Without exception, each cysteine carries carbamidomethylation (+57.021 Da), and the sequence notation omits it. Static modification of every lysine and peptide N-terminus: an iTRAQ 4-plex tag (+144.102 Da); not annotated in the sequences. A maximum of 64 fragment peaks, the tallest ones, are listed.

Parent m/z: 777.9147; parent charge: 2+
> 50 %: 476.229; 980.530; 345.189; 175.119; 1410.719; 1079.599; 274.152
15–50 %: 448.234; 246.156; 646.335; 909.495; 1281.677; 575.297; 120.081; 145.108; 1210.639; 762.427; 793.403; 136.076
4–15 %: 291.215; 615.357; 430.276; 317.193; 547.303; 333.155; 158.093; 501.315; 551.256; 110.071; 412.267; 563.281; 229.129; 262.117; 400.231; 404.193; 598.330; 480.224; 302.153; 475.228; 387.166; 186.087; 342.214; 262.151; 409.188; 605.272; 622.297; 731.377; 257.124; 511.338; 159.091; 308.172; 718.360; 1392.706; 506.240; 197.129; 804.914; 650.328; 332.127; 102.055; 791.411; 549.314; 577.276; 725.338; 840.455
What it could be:
1. EAMVAFFNAAIAR, firm
Calculated monoisotopic mass: 1553.8146 Da
Matched intensity: 81%
Bond coverage: 11 of 12
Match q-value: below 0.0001
Source protein: Golgin subfamily A member 2 (Golga2, Q921M4)
Position in protein: 731-743
Taxon: Mus musculus
Ions assigned: 102.06 imm(E), 120.08 imm(F), 145.11 intact tag, 158.09 y1-NH3, 175.12 y1, 186.09 int(NA), 229.13 y2-NH3, 246.16 y2, 257.12 int(NAA), 262.12 int(FN), 274.15 b1, 302.15 int(AMV), 317.19 a2, 333.16 int(FNA), 342.21 y3-NH3, 345.19 b2, 404.19 int(FNAA), 409.19 int(FFN), 412.27 y4-H2O, 430.28 y4, 448.23 a3, 476.23 b3, 480.22 int(AFFN), 501.32 y5, 547.30 a4, 575.30 b4, 598.33 y6-NH3, 615.36 y6, 646.34 b5, 762.43 y7, 793.40 b6, 909.50 y8, 980.53 y9, 1079.60 y10, 1210.64 y11, 1281.68 y12

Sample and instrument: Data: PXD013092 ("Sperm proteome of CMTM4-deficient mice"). Organism of origin: Mus musculus. Sample details: material: sperm; itraq mix: Cmtm4 knockout and wild type. Digestion: trypsin. Instrument | Q Exactive.